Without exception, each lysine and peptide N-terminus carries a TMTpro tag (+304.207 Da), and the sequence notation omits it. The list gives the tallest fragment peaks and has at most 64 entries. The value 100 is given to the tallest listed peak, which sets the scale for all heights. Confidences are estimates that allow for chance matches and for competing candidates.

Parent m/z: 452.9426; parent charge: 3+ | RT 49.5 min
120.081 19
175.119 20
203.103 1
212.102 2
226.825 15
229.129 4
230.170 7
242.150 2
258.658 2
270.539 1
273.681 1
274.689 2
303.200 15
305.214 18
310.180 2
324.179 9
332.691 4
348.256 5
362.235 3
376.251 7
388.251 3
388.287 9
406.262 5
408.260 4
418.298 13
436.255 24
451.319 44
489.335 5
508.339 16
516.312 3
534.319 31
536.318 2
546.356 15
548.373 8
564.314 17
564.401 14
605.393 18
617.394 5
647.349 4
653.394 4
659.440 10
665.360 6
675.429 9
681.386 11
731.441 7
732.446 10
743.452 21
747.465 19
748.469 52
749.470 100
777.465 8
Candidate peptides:
1) TQFAPGK (near certain, 98%)
Explained intensity: 29%
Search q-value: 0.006
Assignments: 120.081 imm F, 303.200 y3²⁺, 305.214 tag ion, 406.262 b1, 451.319 y1, 508.339 y2, 516.312 b2-H2O, 534.319 b2, 605.393 y3, 653.394 a3, 681.386 b3

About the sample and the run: enzyme=trypsin. Tandem mass spectra were obtained on Orbitrap Fusion Lumos.